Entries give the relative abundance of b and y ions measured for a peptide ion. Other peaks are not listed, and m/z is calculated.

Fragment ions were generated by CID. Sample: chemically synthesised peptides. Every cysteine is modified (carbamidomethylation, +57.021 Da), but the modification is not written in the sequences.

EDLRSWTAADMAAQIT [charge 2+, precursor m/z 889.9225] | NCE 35
    {361.21, 4} "y3+"
    {432.25, 4} "y4+"
    {503.28, 4} "y5+"
    {514.26, 7} "b4+"
    {515.75, 5} "b9++"
    {573.26, 3} "b10++"
    {601.29, 3} "b5+"
    {634.32, 6} "y6+"
    {638.78, 5} "b11++"
    {674.30, 18} "b12++"
    {709.82, 18} "b13++"
    {711.35, 2} "y13++"
    {749.35, 8} "y7+"
    {767.89, 5} "y14++"
    {773.85, 53} "b14++"
    {787.37, 15} "b6+"
    {820.39, 9} "y8+"
    {825.40, 3} "y15++"
    {830.39, 100} "b15++"
    {959.46, 17} "b8+"
    {992.47, 6} "y10+"
    {1030.50, 29} "b9+"
    {1145.52, 15} "b10+"
    {1178.55, 2} "y11+"
    {1265.58, 3} "y12+"
    {1276.56, 18} "b11+"
    {1347.60, 27} "b12+"
    {1418.64, 21} "b13+"
    {1546.70, 9} "b14+"

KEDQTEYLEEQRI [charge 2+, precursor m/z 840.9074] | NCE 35
    {258.14, 4} "b2+"
    {288.20, 4} "y2+"
    {373.17, 29} "b3+"
    {394.22, 2} "y6++"
    {416.26, 46} "y3+"
    {501.23, 5} "b4+"
    {545.30, 47} "y4+"
    {602.28, 6} "b5+"
    {633.28, 1} "b10++"
    {674.35, 67} "y5+"
    {697.31, 2} "b11++"
    {712.34, 2} "y11++"
    {731.32, 24} "b6+"
    {775.36, 66} "b12++"
    {776.86, 8} "y12++"
    {787.43, 65} "y6+"
    {894.38, 16} "b7+"
    {950.49, 100} "y7+"
    {1007.47, 27} "b8+"
    {1079.54, 55} "y8+"
    {1136.51, 35} "b9+"
    {1180.58, 59} "y9+"
    {1265.55, 38} "b10+"
    {1308.64, 57} "y10+"
    {1393.61, 6} "b11+"
    {1423.67, 50} "y11+"
    {1552.71, 32} "y12+"

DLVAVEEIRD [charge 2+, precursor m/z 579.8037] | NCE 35
    {229.12, 14} "b2+"
    {290.15, 12} "y2+"
    {328.19, 23} "b3+"
    {399.22, 21} "b4+"
    {403.23, 8} "y3+"
    {416.21, 3} "y7++"
    {465.75, 19} "y8++"
    {498.29, 31} "b5+"
    {513.28, 100} "b9++"
    {522.29, 3} "y9++"
    {532.27, 14} "y4+"
    {627.33, 13} "b6+"
    {661.32, 44} "y5+"
    {756.38, 7} "b7+"
    {760.38, 25} "y6+"
    {831.42, 49} "y7+"
    {869.46, 14} "b8+"
    {930.49, 9} "y8+"
    {1025.56, 3} "b9+"

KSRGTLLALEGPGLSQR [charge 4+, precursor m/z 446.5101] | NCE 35
    {195.61, 2} "y3++"
    {252.15, 4} "y4++"
    {303.18, 5} "y2+"
    {314.20, 1} "b9+++"
    {329.19, 54} "y6++"
    {357.70, 42} "y7++"
    {376.22, 12} "b11+++"
    {378.74, 1} "b7++"
    {390.21, 35} "y3+"
    {408.58, 4} "b12+++"
    {414.26, 9} "b8++"
    {422.22, 5} "y8++"
    {427.58, 16} "b13+++"
    {465.28, 25} "b14+++"
    {470.80, 23} "b9++"
    {494.29, 7} "b15+++"
    {503.29, 10} "y4+"
    {535.32, 49} "b10++"
    {560.32, 15} "y5+"
    {563.83, 100} "b11++"
    {640.87, 73} "b13++"
    {657.37, 7} "y6+"
    {697.41, 4} "b14++"
    {714.39, 3} "y7+"